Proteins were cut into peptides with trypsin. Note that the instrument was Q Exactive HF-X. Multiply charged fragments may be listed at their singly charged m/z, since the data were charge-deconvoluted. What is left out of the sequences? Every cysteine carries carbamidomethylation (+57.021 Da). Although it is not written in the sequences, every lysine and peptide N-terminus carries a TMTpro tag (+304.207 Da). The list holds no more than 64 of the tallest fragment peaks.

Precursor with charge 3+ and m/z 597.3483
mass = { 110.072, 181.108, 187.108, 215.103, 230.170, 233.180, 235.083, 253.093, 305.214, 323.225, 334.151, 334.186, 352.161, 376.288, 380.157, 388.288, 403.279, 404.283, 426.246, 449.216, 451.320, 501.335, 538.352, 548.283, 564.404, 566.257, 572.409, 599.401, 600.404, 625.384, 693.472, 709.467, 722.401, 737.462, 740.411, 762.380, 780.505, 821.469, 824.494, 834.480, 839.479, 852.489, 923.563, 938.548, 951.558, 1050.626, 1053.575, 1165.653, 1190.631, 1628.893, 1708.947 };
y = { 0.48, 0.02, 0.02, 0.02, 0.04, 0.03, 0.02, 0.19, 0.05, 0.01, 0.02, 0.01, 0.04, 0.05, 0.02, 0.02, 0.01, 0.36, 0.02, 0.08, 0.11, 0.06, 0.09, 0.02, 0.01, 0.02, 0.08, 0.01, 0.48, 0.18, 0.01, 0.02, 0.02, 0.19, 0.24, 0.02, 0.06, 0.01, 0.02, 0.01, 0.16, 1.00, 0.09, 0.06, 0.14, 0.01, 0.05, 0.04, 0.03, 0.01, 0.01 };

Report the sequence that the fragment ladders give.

For the precursor at m/z 597.3483 in charge state 3+, the neutral mass is 1789.023 Da.

y series (read from the C-terminus; start 19.018, water plus a proton):
y1 451.320: +432.302 = K(+304.21)
y2 538.352: +87.032 = S
y3 625.384: +87.032 = S
y4 740.411: +115.027 = D
y5 839.479: +99.068 = V
y6 938.548: +99.069 = V
y7 1053.575: +115.027 = D
y8 1190.631: +137.056 = H
The whole peptide (MH+) lies 599.40 above the last y ion, matching a gap (residues unknown)

b ions in order from the N-terminus, measured from a proton (1.007):
b1 404.283: +403.276 = V with the terminal +304.21
b2 501.335: +97.052 = P
b3 600.404: +99.069 = V
b4 737.462: +137.058 = H
b5 852.489: +115.027 = D
b6 951.558: +99.069 = V
b7 1050.626: +99.068 = V
b8 1165.653: +115.027 = D
Last b ion to MH+ minus water: 606.37 = a gap (residues unknown)

Assigned peptide VPVHDVVDSSK, theoretical mass 1789.023 Da.

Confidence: 99%
What each peak is: 110.072 immonium H; 187.108 internal DV-CO; 215.103 internal DV; 253.093 internal HD; 305.214 intact tag; 334.186 internal PVH; 352.161 internal VHD; 376.288 a1+; 404.283 b1+; 449.216 internal PVHD; 451.320 y1+; 501.335 b2+; 538.352 y2+; 548.283 internal PVHDV; 572.409 a3+; 600.404 b3+; 625.384 y3+; 709.467 a4+; 722.401 y4-H2O+; 737.462 b4+; 740.411 y4+; 821.469 y5-H2O+; 824.494 a5+; 834.480 b5-H2O+; 839.479 y5+; 852.489 b5+; 923.563 a6+; 938.548 y6+; 951.558 b6+; 1050.626 b7+; 1053.575 y7+; 1165.653 b8+; 1190.631 y8+